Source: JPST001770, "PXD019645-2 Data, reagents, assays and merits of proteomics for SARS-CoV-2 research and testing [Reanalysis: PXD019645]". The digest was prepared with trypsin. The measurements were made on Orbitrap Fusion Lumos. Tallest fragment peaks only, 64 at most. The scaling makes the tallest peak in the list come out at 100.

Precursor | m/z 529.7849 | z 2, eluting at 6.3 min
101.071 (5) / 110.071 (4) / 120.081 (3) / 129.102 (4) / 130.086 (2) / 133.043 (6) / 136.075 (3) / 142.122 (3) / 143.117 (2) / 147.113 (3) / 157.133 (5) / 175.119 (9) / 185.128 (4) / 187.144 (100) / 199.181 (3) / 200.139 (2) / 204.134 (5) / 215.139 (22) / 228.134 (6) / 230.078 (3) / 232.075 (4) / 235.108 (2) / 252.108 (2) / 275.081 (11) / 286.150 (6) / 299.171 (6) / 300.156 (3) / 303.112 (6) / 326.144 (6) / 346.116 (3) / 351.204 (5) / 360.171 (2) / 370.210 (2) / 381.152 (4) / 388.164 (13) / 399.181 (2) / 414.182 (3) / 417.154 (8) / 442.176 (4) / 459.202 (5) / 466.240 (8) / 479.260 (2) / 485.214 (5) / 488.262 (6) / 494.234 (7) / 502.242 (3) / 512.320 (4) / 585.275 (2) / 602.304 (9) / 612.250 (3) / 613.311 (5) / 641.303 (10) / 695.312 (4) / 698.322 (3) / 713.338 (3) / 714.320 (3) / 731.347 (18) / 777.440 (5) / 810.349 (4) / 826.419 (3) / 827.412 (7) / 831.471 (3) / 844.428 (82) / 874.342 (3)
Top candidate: TILENHFGK
Reliability: near certain
Modifications: none
Molecular formula: C48H75N13O14
Calculated mass: 1057.5556 Da
Mass error: -0.4 ppm
Cleavages seen: 8 of 8
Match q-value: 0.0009
Measured neutral mass: 1057.555 Da
Residues the ladder does not order: none
Peaks accounted for:
147.113 y1
204.134 y2
351.204 y3
488.262 y4
602.304 y5
731.347 y6
844.428 y7
479.260 y8++
215.139 b2
129.102 y1-H2O
130.086 y1-NH3
585.275 y5-NH3
713.338 y6-H2O
714.320 y6-NH3
826.419 y7-H2O
187.144 a2
252.108 internal NH
381.152 internal ENH
494.234 internal LENH
110.071 imm. H
120.081 imm. F